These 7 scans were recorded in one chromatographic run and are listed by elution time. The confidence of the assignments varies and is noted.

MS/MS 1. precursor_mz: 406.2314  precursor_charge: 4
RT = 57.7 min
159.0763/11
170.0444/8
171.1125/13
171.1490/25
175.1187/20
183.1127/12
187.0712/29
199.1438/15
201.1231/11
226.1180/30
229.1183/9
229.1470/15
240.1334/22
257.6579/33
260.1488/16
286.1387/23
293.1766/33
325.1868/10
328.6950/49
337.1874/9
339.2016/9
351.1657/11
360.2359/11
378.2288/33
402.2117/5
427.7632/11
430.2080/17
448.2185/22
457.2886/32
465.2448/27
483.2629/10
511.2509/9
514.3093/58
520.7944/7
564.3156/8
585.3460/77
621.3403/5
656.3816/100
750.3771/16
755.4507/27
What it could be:
1) E(me)KPQVGE(me)VAAAGPGKR: 25%
2) EK(me)PQVGE(me)VAAAGPGKR: 5%
3) E(me)K(me)PQVGEVAAAGPGKR: 5%
4) none of these: 65%
The doubt is over which residue is modified.
Peak annotations under the best match: y7 at 656.3816 | y6 at 585.3460 | y5 at 514.3093 | y7 2+ at 328.6950 | y5 2+ at 257.6579 | y6 2+ at 293.1766 | y4 at 457.2886 | int PQ at 226.1180 | b4-H2O 2+ at 240.1334 | y1 at 175.1187 | y4 2+ at 229.1470 | int VA at 171.1125 | y3 at 360.2359 | b15 3+ at 483.2629 | int PQV at 325.1868

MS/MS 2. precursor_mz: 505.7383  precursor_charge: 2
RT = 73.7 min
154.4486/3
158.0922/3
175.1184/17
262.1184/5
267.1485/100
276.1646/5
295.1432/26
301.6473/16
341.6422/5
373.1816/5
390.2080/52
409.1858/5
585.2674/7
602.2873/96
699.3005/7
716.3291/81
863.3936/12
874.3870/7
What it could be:
1) FFNPDNSR(me): 60%
2) FFNPD(me)NSR: 10%
3) none of these: 30%
The doubt is over which residue is modified.
Peak annotations under the best match: a2 at 267.1485 | y5 at 602.2873 | y6 at 716.3291 | y3 at 390.2080 | b2 at 295.1432 | y5 2+ at 301.6473 | y7 at 863.3936 | y6-NH3 at 699.3005 | y3-NH3 at 373.1816 | int FN at 262.1184 | y2 at 276.1646 | b3 at 409.1858

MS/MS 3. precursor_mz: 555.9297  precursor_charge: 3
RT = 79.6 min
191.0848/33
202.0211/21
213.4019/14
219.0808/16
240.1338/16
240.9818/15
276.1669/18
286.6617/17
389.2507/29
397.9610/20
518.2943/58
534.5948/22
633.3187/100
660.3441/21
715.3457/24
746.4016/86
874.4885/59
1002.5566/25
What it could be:
1) M(ox)ASDNEQKLDELSR(me): 80%
2) M(ox)ASDNEQKLDE(me)LSR: 10%
The doubt is over which residue is modified.
Peak annotations under the best match: y5 at 633.3187 | y6 at 746.4016 | y7 at 874.4885 | y4 at 518.2943 | a2 at 191.0848 | y3 at 389.2507 | y8 at 1002.5566 | y12-H2O 2+ at 715.3457 | precursor-CH4SO 3+ at 534.5948 | y2 at 276.1669 | b2 at 219.0808

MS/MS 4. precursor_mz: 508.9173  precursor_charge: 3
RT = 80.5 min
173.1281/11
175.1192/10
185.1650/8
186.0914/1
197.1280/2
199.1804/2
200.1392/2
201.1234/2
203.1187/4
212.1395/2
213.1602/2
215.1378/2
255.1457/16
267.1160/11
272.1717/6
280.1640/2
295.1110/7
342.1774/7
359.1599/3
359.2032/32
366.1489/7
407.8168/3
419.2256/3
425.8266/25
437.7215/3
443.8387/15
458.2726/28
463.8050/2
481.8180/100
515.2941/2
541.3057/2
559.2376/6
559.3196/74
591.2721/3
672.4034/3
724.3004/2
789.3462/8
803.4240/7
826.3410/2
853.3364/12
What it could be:
1) M(ox)FAKDN(deam)EITVSPR: 90%
Peak annotations: y5 at 559.3196 | y3 at 359.2032 | y4 at 458.2726 | y2-NH3 at 255.1457 | b7 at 853.3364 | int TV-CO at 173.1281 | a2 at 267.1160 | y1 at 175.1192 | b7-CH4SO at 789.3462 | y3-NH3 at 342.1774 | b2 at 295.1110 | b3 at 366.1489 | y2 at 272.1717 | y6 at 672.4034 | y5-H2O at 541.3057 | y5 2+ at 280.1640 | b6 at 724.3004 | int TV at 201.1234 | int AK at 200.1392 | int IT-H2O at 197.1280 | int IT at 215.1378

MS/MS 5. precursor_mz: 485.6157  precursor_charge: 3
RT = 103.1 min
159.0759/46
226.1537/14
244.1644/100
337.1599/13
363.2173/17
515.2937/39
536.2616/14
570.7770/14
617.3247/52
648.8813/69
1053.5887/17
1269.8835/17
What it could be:
1) SASVR(me)IPLTGTNPK: 40%
2) none of these: 60%
Peak annotations: y2 at 244.1644 | y12 2+ at 648.8813 | y6 at 617.3247 | b2 at 159.0759 | b5 at 515.2937 | b7 2+ at 363.2173 | y2-H2O at 226.1537

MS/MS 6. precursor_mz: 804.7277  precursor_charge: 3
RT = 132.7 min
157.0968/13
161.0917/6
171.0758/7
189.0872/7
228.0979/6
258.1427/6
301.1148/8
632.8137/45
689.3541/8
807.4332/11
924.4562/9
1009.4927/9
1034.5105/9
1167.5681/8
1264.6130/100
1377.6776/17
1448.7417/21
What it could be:
1) WDSLGEYLALACSLEDIGNKSK: 60%
2) none of these: 40%
Peak annotations: y12 at 1264.6130 | y12 2+ at 632.8137 | y14 at 1448.7417 | y13 at 1377.6776 | y13 2+ at 689.3541 | int SLG at 258.1427

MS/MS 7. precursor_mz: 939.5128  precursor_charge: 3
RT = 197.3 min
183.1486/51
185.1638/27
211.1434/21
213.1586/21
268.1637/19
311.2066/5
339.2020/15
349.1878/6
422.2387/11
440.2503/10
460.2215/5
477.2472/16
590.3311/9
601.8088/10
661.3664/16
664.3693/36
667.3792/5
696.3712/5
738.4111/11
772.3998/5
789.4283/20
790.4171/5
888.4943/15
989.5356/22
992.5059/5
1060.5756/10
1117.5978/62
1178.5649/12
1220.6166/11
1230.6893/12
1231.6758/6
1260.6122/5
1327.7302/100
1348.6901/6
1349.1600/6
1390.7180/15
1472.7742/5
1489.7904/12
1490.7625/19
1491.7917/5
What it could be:
1) VLN(deam)GLKETYNSLGVPIGATVQAIQAMK: 75%
2) VLNGLKETYN(deam)SLGVPIGATVQAIQAMK: 15%
3) none of these: 10%
The doubt is over which residue is modified.
Peak annotations under the best match: y13 at 1327.7302 | y11 at 1117.5978 | int PI-CO at 183.1486 | y13 2+ at 664.3693 | a2 at 185.1638 | y9 at 989.5356 | int PI at 211.1434 | b2 at 213.1586 | y7 at 789.4283 | int PIG at 268.1637 | y6 at 661.3664 | y4 at 477.2472 | b13 at 1390.7180 | int PIGA at 339.2020 | y8 at 888.4943 | b14 at 1489.7904 | y12 at 1230.6893 | b11 at 1220.6166 | y10 at 1060.5756 | b11-H2O 2+ at 601.8088 | int PIGAT at 440.2503 | y5 at 590.3311 | y3 at 349.1878 | b14-NH3 at 1472.7742 | y7-NH3 at 772.3998 | y4-NH3 at 460.2215

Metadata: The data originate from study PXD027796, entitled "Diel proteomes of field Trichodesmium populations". Hand-picked colonies rinsed in filtered seawater, collected on 0.2 µm filters and flash frozen; SDS protein extraction, tube-gel trypsin digestion; 4 h C18 nanoLC gradient on a Q Exactive HF, MS1 m/z 380-1280, data-dependent acquisition. The sample: organism: Trichodesmium; material: colonies of mixed morphology; setting: open ocean surface, subtropical Atlantic; extract: SDS protein extract, tryptic digest. Protein cleavage by trypsin. The data come from Q Exactive HF.